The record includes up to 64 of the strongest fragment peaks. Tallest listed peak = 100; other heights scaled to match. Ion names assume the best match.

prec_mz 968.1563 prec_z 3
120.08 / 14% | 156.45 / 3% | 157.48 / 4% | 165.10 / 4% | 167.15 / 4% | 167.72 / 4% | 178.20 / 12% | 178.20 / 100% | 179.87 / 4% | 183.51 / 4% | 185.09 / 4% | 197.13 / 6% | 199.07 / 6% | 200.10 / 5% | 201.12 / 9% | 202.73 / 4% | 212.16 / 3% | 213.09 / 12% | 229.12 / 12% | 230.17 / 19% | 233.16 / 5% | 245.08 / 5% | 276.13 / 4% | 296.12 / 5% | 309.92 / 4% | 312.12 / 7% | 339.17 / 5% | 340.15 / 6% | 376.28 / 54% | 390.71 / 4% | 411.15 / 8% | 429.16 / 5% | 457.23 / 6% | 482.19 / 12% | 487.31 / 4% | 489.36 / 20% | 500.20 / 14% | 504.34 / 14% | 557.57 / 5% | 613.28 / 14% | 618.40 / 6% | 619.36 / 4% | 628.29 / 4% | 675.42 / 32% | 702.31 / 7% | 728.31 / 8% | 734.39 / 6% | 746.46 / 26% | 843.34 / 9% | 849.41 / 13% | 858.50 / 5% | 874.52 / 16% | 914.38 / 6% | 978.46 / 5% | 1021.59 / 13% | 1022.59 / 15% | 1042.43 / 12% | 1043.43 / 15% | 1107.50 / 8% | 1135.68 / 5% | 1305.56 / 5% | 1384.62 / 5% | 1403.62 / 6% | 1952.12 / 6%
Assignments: 376.28 (y(1) +K(tmt)); 489.36 (y(2) +L); 618.40 (y(3) +E); 675.42 (y(4) +G); 746.46 (y(5) +A); 874.52 (y(6) +Q); 1021.59 (y(7) +F); 213.09 (b(2) +DP); 429.16 (b(4) +DT); 500.20 (b(5) +A); 613.28 (b(6) +I); 728.31 (b(7) +D); 843.34 (b(8) +D); 1042.43 (b(10) +AQ); 411.15 (b(4)-H2O); 482.19 (b(5)-H2O); 185.09 (a(2)); 200.10 (int AQ); 201.12 (int ID-CO); 229.12 (int ID); 276.13 (int FQ); 457.23 (int VELD); 120.08 (Imm-F); 230.17 (tag ion); 1022.59 (y(7) iso1)
Call: DPDTAIDDAQVELDAQALFQAGELK(tmt)
Assignment confidence: almost certain, 99%
Other possibilities: none
Modified residues: a TMT 6/10/11-plex tag on K25; Formula: C123[13C]4H201N30[15N]O46; Calculated monoisotopic mass: 2901.4447 Da; Bond coverage: 14 of 24; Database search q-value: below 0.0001; Species: Mus musculus

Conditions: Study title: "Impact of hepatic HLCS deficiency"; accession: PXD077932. Origin (species): Mus musculus. Sample details: run type: fraction series; material: liver; genotype: Hlcs floxed; time: 24 h fasted; tmt mix: eGFP-injected control and iCre-injected Hlcs liver knockout; fraction: 20. The protease used was trypsin. How were the spectra acquired? On Orbitrap Fusion Lumos, using HCD.